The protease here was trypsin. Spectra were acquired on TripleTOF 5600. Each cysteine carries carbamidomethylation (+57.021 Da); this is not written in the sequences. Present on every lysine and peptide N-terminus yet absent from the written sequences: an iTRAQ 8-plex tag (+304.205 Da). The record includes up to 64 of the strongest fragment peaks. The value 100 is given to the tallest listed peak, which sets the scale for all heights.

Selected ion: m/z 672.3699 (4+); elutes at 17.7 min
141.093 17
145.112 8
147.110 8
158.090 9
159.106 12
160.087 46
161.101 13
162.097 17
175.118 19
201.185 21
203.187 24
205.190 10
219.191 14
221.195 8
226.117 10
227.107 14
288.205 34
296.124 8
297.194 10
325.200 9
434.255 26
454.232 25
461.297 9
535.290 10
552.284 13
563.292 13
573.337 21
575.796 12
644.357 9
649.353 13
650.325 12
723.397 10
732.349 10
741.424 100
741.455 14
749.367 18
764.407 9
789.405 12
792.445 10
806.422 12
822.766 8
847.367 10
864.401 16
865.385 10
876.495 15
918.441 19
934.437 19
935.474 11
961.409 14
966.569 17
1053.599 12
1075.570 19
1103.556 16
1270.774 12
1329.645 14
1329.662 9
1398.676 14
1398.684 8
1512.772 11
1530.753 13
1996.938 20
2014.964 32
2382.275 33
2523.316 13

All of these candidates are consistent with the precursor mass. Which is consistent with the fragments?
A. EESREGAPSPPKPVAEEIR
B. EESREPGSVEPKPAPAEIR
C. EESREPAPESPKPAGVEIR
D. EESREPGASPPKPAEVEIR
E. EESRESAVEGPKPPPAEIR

Choice C (EESREPAPESPKPAGVEIR). Matched fragment ions of the b and y series: 8 for A, 8 for B, 16 for C, 8 for D and 8 for E.

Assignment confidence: 99%
Ion assignments:
y(1)	175.118
y(2)	288.205
y(5)	573.337
y(7)	741.424
y(9)	1270.774
y(12)(2+)	792.445
y(14)(2+)	876.495
b(1)	434.255
b(2)	563.292
b(3)	650.325
b(4)	806.422
b(5)	935.474
b(7)	1103.556
b(7)(2+)	552.284
b(9)	1329.662
b(12)(3+)	649.353
y(1)-NH3	158.090
y(17)-H2O(2+)	1053.599
b(4)-NH3	789.405
b(5)-NH3	918.441
b(10)-H2O	1398.684
b(17)-NH3	2382.275
a(7)	1075.570
PAG internal	226.117